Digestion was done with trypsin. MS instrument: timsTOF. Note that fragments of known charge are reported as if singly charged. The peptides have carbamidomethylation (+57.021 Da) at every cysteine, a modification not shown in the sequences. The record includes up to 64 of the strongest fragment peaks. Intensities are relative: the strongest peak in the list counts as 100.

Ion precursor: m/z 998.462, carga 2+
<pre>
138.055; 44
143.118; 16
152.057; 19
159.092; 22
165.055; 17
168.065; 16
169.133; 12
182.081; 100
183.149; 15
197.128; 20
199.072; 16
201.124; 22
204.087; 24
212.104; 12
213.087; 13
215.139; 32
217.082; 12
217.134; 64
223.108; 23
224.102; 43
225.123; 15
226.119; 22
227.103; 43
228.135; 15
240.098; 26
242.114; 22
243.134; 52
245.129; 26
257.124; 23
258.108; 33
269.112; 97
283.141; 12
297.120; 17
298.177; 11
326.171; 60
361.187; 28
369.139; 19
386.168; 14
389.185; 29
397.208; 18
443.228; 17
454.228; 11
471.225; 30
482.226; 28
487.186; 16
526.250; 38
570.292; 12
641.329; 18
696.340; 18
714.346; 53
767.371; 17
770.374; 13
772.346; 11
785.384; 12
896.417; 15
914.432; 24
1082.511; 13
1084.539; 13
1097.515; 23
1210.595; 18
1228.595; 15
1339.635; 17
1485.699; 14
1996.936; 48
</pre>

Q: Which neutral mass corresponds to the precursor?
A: The neutral mass is 1994.909 Da, from (m/z − 1.00728) × 2.

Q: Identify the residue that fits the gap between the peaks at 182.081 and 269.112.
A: It works out to 87.031, which fits serine (S) (residue mass 87.032).

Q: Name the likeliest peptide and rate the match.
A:
- GSPFPEVAESVQQELESY - 99%

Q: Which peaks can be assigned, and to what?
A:
182.081	y1
224.102	b3-H2O
242.114	b3
269.112	y2
326.171	int(PEV)
361.187	a4
386.168	int(QQE)
389.185	b4
397.208	int(PEVA)
443.228	int(SVQQ)
471.225	int(PFPE)
570.292	int(PFPEV)
696.340	b7-H2O
714.346	b7
767.371	b8-H2O
785.384	b8
896.417	y7
914.432	b9
1082.511	y9
1210.595	b12-H2O
1228.595	b12
1339.635	b13-NH3
1485.699	b14

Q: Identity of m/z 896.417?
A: mz=896.417; ion=y7; description=the last 7 residues (QQELESY), charge 1+